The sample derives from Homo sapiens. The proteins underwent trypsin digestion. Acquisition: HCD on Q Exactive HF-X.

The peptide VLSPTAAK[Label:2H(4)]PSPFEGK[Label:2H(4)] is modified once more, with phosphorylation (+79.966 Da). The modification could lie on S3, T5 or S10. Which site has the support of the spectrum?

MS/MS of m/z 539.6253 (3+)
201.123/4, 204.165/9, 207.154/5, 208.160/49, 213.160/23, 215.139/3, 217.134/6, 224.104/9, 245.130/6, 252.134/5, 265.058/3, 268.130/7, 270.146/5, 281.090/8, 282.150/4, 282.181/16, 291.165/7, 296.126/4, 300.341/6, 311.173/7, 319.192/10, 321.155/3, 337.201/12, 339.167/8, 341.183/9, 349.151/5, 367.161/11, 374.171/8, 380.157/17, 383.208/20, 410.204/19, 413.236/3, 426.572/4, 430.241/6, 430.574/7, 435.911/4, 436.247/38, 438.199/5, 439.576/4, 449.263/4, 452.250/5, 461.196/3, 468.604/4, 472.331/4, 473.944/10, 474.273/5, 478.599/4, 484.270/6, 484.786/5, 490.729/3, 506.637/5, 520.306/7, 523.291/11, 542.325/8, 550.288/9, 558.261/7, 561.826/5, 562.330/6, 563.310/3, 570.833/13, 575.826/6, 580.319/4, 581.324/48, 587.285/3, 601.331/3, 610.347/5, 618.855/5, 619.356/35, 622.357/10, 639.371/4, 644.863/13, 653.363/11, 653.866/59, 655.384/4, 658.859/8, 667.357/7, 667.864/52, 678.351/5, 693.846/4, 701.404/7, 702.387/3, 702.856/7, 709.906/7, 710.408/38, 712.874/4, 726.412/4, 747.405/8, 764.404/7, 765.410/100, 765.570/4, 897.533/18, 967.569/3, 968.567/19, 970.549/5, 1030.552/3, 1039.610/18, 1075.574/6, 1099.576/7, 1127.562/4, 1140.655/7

The ions b3 at 380.157, y11++ at 570.833 and y12++ at 619.356 fit S3 and not T5. The ions y7++ at 383.208, y12++ at 619.356 and y7 at 765.410 fit S3 and not S10. So it is S3: VLS[Phospho]PTAAK[Label:2H(4)]PSPFEGK[Label:2H(4)].

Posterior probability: 99%
What each peak is: internal AK[Label:2H(4)] 204.17, y2 208.16, b2 213.16, internal PF-CO 217.13, internal PF 245.13, internal PTA-H2O 252.13, internal S[Phospho]P 265.06, internal PTA 270.15, internal LS[Phospho] 281.09, b3-H3PO4 282.18, y5++ 291.17, y3-H2O 319.19, y3 337.20, internal PTAA 341.18, internal PFE 374.17, b3 380.16, y7++ 383.21, y8++ 449.26, y4 484.27, y9++ 484.79, y10++ 520.31, y11-H2O++ 561.83, y11-H2O++ 13C 562.33, y5-H2O 563.31, y11++ 570.83, y5 581.32, y12-H2O++ 610.35, y12++ 619.36, b7-H3PO4 622.36, y13-H3PO4++ 653.87, y13-H2O++ 693.85, y13++ 702.86, y14-H3PO4++ 710.41, y7-H2O 747.41, y7 765.41, y8 897.53, y9 968.57, y10 1039.61, y11 1140.66